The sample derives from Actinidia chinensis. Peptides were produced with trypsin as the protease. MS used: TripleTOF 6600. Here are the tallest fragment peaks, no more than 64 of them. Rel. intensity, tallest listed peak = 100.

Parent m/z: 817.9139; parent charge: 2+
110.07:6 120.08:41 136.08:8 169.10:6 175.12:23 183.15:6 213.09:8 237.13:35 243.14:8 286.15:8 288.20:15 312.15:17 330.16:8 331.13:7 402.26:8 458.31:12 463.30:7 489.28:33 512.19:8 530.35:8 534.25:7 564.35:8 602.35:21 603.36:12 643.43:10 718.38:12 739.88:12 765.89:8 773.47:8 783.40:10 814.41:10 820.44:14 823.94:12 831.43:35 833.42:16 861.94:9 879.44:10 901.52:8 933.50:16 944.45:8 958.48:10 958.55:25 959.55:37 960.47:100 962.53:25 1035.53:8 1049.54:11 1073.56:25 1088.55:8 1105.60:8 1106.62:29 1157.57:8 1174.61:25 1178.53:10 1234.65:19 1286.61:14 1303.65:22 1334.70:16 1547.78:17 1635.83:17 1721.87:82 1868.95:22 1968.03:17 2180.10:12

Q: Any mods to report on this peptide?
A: The answer is no.

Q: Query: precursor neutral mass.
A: The expression (m/z − 1.00728) × 2 evaluates to 1633.813 Da.

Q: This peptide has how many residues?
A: 15 amino acid residues.

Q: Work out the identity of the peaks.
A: y1 +R (175.12), y2 +L (288.20), y4 +GI (458.31), y7 +MLA (773.47), y8 +Q (901.52), y9 +G (958.55), y10 +F (1105.60), y11 +E (1234.65), b5-H2O (512.19), immonium F (120.08)

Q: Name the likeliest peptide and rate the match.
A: LGDDEFGQMLAGILR
Chance of being right: 99%
Probably co-isolated: VHILTDGRDVLDGSSVGFVETLENDLSNLR (4+), giving b2 (237.13), b4 (463.30), b5 (564.35), y7 (831.43), y8 (960.47), y9 (1073.56), y10 (1174.61), y11 (1303.65), b12 (1334.70), b17 (1721.87), b18 (1868.95)